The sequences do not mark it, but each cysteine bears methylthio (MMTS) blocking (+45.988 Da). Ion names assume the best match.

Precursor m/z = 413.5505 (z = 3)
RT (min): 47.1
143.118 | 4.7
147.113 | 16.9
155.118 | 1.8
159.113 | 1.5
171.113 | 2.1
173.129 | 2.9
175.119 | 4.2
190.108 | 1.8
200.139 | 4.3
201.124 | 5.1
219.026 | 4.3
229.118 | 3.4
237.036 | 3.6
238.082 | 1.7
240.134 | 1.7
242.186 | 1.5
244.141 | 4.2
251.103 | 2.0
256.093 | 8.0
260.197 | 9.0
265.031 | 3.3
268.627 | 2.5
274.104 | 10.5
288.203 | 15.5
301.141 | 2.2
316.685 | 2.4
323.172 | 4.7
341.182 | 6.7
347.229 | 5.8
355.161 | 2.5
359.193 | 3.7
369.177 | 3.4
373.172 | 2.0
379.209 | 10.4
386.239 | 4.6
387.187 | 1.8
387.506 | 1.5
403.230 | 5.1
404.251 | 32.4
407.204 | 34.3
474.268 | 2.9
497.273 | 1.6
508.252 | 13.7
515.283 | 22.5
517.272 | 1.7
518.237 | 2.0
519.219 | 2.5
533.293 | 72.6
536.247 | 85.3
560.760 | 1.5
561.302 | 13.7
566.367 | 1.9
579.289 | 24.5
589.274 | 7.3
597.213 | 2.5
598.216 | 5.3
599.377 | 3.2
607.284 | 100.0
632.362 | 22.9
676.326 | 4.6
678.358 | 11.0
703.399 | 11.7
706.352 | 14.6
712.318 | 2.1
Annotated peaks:
internal AV-CO	143.12
y1	147.11
internal AV	171.11
internal SI-CO	173.13
internal SI	201.12
internal VE	229.12
y2-H2O	242.19
b2	244.14
internal SY	251.10
internal EGS-H2O	256.09
y2	260.20
b4++	268.63
internal EGS	274.10
y6++	316.69
y3	347.23
internal VEGS	373.17
a3	379.21
y4-H2O	386.24
internal EGSI	387.19
y4	404.25
b3	407.20
a4	508.25
y5-H2O	515.28
b4-H2O	518.24
b4-NH3	519.22
y5	533.29
b4	536.25
a5	579.29
b5-H2O	589.27
b5	607.28
y6	632.36
a6	678.36
y7	703.40
b6	706.35
Best hit: RSYEAVEGSIK
Assignment confidence: high
Formula: C53H87N15O19
Calculated mass: 1237.6303 Da
Precursor mass error: -0.5 ppm
Bonds covered: 9 of 10
Species: Mus musculus
Measured neutral mass: 1237.630 Da

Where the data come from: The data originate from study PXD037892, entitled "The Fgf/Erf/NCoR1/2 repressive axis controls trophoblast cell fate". Derived from Mus musculus. Conditions of this sample: strain: TSGFP trophoblast stem cell line; material: trophoblast stem cells; genotype: Tbl1x-3xFlag overexpression; treatment: PD0325901; dose: 3 µM; extract: anti-FLAG co-immunoprecipitation of nuclear extract, on-bead digest; method: Orbitrap Fusion Lumos. enzyme=trypsin. The fragmentation method was HCD.